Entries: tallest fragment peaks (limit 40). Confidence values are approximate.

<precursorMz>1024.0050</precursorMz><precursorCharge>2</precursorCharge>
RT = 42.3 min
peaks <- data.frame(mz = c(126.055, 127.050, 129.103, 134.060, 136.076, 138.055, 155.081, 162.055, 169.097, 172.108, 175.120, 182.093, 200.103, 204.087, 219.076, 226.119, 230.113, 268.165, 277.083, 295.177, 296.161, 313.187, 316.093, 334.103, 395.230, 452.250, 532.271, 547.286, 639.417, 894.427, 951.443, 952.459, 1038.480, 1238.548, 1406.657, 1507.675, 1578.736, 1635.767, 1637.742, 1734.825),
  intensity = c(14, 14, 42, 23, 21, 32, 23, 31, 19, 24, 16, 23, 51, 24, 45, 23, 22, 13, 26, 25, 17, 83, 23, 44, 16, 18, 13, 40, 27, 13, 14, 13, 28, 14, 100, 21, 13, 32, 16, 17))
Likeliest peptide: QAIVGATPAAESGPSYPTSSR
P(correct): 0.99
Calculated mass: 2046.0018 Da
Matched intensity: 61%
Cleavages seen: 12 of 20
Precursor neutral mass: 2045.995 Da
Order taken from the database: Q1-A2, P8-A9, A10-E11, P14-Y16, P17-S20
Peak labels: 136.076 is imm Y, 155.081 is GP internal, 169.097 is PA internal, 172.108 is a2, 175.120 is y1, 182.093 is b2-H2O, 200.103 is b2, 230.113 is GAT internal, 295.177 is b3-H2O, 296.161 is b3-NH3, 313.187 is b3, 395.230 is b4-NH3, 452.250 is b5-NH3, 547.286 is y5, 894.427 is y8, 951.443 is y9, 1038.480 is y10, 1238.548 is y12, 1406.657 is y14, 1507.675 is y15, 1578.736 is y16, 1635.767 is y17, 1734.825 is y18

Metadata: Sample details: material: conidial surface peptides (trypsin shaving); medium: potato dextrose agar. enzyme=trypsin. Which instrument? Q Exactive HF.